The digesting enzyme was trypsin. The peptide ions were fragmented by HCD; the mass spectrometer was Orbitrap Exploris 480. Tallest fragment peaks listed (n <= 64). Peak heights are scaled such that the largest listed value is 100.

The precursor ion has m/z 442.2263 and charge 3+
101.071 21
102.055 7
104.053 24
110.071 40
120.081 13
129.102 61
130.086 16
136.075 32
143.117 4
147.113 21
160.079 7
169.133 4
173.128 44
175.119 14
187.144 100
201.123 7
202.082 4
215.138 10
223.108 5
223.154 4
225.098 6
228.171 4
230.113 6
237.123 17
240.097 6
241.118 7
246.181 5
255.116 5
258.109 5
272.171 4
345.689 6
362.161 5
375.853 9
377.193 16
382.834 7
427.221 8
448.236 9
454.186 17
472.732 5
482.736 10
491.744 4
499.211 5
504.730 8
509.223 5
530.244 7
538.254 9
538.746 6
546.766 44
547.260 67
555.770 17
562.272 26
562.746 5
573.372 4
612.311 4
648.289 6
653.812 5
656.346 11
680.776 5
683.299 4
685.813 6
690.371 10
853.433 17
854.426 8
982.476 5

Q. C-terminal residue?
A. Arginine (R).

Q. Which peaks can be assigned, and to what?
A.
mz,ion
101.071,immonium Q
102.055,immonium E
136.075,immonium Y
175.119,y(1)
187.144,a(2)
215.138,b(2)
230.113,internal QE-CO
240.097,internal QE-H2O
258.109,internal QE
345.689,y(5)++
427.221,y(6)++
448.236,y(3)
482.736,y(7)-H2O++
491.744,y(7)++
546.766,y(8)-H2O++
547.260,y(8)-NH3++
555.770,y(8)++
562.272,y(4)
612.311,y(9)++
690.371,y(5)
853.433,y(6)
982.476,y(7)

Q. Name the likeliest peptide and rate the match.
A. {"TIQEYKNC(cam)LR": 0.99}

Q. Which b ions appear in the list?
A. b2.

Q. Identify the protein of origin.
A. Pyridoxine 5'-phosphate synthase (pdxJ, Q8A0V3, Bacteroides thetaiotaomicron), residues 228 to 237; number of other genes with the same peptide: 2.

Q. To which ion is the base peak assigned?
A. The ion observed at m/z 187.144 is a(2). It represents the first 2 residues (TI), charge 1+, minus CO.